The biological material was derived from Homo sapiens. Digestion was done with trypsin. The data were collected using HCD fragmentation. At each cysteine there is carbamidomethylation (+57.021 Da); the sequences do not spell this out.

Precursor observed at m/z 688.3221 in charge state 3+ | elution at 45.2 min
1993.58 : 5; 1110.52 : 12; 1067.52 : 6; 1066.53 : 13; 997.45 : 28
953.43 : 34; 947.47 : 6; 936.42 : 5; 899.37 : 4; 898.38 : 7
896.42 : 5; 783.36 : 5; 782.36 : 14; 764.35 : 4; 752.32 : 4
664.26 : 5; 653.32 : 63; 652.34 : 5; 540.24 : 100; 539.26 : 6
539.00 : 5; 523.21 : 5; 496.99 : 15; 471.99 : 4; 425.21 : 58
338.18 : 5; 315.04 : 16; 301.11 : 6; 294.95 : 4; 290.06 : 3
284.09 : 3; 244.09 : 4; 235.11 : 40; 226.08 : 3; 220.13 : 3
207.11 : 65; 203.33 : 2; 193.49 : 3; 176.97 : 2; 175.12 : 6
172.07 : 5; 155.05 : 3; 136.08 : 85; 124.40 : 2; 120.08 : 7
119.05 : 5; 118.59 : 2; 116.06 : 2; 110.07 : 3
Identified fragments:
- 175.12: y1
- 338.18: y2
- 425.21: y3
- 540.24: y4
- 653.32: y5
- 782.36: y6
- 896.42: y7
- 953.43: y8
- 1066.53: y9
- 235.11: b2
- 898.38: b7
- 997.45: b8
- 1110.52: b9
- 523.21: y4-17
- 764.35: y6-18
- 936.42: y8-17
- 207.11: a2
- 172.07: GN internal
- 226.08: NE-18 internal
- 244.09: NE internal
- 301.11: GNE internal
- 110.07: H immonium
- 120.08: F immonium
- 136.08: Y immonium
Proposed peptide: YAEYSHFVLGNELN[Deamidated]SYR
Confidence: secure, 99%
Next best: nothing close
Mods: deamidation on N14
Calculated monoisotopic mass: 2061.9432 Da
Precursor mass error: +0.6 ppm
Explained intensity: 83%
Bonds covered: 11 of 16
Measured neutral mass: 2061.944 Da